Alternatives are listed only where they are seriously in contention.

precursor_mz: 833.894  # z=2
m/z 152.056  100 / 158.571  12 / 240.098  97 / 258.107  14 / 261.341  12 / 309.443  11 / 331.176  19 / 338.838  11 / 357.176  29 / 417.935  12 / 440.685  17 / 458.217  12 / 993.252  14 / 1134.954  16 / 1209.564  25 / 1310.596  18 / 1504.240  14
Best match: [Acetyl]-SQVTSEDQDDLFLK
How sure: tentative
Lower-ranked matches: none close
Annotated peaks:
m/z 152.056  100 (unassigned) / 158.571  12 (unassigned) / 240.098  97 (b2-H2O) / 258.107  14 (b2) / 261.341  12 (unassigned) / 309.443  11 (unassigned) / 331.176  19 (unassigned) / 338.838  11 (unassigned) / 357.176  29 (b3) / 417.935  12 (unassigned) / 440.685  17 (unassigned) / 458.217  12 (b4) / 993.252  14 (unassigned) / 1134.954  16 (unassigned) / 1209.564  25 (y10) / 1310.596  18 (y11) / 1504.240  14 (unassigned)

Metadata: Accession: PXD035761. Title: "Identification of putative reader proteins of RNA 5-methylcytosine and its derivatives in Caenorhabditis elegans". The sample derives from Caenorhabditis elegans. Conditions of this sample: material: whole worm lysate, RNA bait pulldown; time: gravid adult; medium: NGM plates with E. coli HB101. Cleaved with trypsin. The mass spectrometer used for acquisition was Q Exactive. The peak lists were processed by MaxQuant, which moves fragments of known charge to their 1+ m/z.